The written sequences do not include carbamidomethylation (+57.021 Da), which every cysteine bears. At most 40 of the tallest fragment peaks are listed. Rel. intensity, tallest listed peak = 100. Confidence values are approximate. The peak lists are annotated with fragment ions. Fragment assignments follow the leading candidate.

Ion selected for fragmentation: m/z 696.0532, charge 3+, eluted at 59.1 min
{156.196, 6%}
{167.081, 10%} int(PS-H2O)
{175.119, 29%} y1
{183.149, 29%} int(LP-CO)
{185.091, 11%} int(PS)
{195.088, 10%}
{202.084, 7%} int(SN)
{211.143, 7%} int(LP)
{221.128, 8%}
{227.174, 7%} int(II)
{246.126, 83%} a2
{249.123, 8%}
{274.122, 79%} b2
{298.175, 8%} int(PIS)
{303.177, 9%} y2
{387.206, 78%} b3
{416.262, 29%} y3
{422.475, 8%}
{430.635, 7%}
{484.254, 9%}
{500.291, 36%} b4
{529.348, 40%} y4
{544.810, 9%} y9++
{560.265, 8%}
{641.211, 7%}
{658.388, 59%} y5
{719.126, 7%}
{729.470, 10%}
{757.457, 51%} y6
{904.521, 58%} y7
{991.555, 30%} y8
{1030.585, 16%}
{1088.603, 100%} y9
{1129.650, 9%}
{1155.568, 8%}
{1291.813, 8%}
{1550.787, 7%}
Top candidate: CIILPISSNPSFVELLQR
Confidence in the match: 0.99
PTMs: only the fixed ones; Theoretical neutral mass: 2085.1292 Da; Precursor mass error: +4.1 ppm; Cleavages seen: 12 of 17; Source protein: glycine--tRNA ligase (TGGT1_256990, S7UYX0)

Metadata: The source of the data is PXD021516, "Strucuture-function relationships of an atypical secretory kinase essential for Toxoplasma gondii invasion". Species sampled: Toxoplasma gondii GT1. Proteins were proteolysed with trypsin. Instrument for these spectra: Q Exactive Plus.